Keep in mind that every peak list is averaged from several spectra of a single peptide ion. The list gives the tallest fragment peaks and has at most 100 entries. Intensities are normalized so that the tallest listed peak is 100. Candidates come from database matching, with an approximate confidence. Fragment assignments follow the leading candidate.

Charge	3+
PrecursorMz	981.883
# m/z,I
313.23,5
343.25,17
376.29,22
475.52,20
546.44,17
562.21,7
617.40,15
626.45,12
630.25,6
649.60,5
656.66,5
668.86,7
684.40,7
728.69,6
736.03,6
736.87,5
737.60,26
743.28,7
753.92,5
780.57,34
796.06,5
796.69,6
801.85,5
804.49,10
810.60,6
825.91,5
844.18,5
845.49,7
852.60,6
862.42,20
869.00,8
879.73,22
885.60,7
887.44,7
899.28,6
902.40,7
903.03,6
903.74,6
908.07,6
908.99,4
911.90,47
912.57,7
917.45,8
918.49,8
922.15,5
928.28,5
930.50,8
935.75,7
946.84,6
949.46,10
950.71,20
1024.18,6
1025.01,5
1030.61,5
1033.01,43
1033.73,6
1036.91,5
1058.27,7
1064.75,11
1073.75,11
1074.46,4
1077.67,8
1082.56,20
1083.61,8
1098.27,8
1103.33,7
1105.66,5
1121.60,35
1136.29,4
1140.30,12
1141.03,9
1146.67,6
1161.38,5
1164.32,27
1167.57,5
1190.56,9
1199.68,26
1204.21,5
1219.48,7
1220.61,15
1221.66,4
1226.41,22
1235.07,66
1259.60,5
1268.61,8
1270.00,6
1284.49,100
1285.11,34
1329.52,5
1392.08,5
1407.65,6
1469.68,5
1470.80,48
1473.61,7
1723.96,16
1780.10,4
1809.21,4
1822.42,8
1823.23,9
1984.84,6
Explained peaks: y1 +K(+229.16) (376.29) | y2 +V (475.52) | y3 +A (546.44) | y4 +A (617.40) | y5 +Y (780.57) | y6 +V (879.73) | y7 +A (950.71) | y8 +N (1064.75) | y9 +G (1121.60) | y10 +V (1220.61) | y13(2+) +PGV (737.60) | b1 +(+229.16)-I (343.25) | b4 +PSV (626.45) | b6 +GL (796.69) | b10 (1268.61) | b12 +SD (1470.80) | b12(2+) (736.03) | b15 +PGV (1723.96) | b16(2+) +V (911.90) | b19(2+) +GNA (1033.01) | b20(2+) +V (1082.56) | b21(2+) +Y (1164.32) | b22(2+) +A (1199.68) | b23(2+) +A (1235.07) | b24(2+) +V (1284.49) | b19-H2O(2+) (1024.18) | b20-H2O(2+) (1073.75) | b22-H2O(2+) (1190.56) | b23-H2O(2+) (1226.41) | b15(2+) or y6-NH3 (862.42) | y10 M+1 (1221.66)
Sequence: (+229.16)-IPSVGLGTWQSDPGVVGNAVYAAVK(+229.16) - high
Explained intensity: 62%

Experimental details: The sample was obtained from Zea mays. The technique used to fragment the peptides was CID. MS2 resolution: low (0.5 m/z tolerance).